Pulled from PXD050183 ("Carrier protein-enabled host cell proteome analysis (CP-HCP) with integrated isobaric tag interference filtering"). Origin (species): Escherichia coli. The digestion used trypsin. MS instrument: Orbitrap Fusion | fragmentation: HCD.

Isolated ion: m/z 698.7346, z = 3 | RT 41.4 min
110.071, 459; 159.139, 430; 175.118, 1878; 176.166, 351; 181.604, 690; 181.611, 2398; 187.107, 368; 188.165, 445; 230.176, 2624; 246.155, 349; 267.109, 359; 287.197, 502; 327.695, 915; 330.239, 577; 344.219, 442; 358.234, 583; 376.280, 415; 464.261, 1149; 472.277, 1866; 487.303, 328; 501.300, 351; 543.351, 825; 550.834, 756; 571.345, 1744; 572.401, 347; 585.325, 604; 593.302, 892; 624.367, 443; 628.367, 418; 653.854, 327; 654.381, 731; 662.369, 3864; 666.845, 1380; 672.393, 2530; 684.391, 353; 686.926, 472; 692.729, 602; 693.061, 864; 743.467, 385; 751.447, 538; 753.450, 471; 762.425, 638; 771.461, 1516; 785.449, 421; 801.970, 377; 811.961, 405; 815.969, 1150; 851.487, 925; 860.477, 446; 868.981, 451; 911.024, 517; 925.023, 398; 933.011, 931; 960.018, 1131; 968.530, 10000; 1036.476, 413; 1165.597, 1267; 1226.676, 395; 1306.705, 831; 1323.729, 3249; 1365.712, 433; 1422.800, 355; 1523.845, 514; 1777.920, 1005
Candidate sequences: {"(tmt)-GANVTVPFK(tmt)EEAFAR": 0.99}
Modifications: a TMT 6/10/11-plex tag on the N-terminus and a TMT 6/10/11-plex tag on K9; Chemical formula: C90[13C]8H154N22[15N]2O26; Calculated monoisotopic mass: 2093.1675 Da; Matched intensity: 50%; Cleavages seen: 12 of 14; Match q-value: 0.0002; Source protein: Shikimate dehydrogenase (NADP(+)) (aroE, Q8X8F9); Residues whose order the peaks leave open: G1-A2, F8-K9
Fragment assignments: 175.118: y(1) | 246.155: y(2) | 330.239: a(2) | 358.234: b(2) | 464.261: y(4) | 472.277: b(3) | 543.351: a(4) | 571.345: b(4) | 593.302: y(5) | 653.854: y(9)-NH3++ | 654.381: b(5)-H2O | 662.369: y(9)++ | 672.393: b(5) | 686.926: b(9)++ | 692.729: precursor-H2O+++ | 693.061: precursor-NH3+++ | 743.467: a(6) | 751.447: b(10)++ | 753.450: b(6)-H2O | 762.425: y(11)++ | 771.461: b(6) | 811.961: y(12)++ | 815.969: b(11)++ | 851.487: b(12)++ | 860.477: y(13)-NH3++ | 868.981: y(13)++ | 925.023: b(13)++ | 1226.676: y(8) | 1306.705: y(9)-NH3 | 1323.729: y(9) | 1422.800: y(10) | 1523.845: y(11)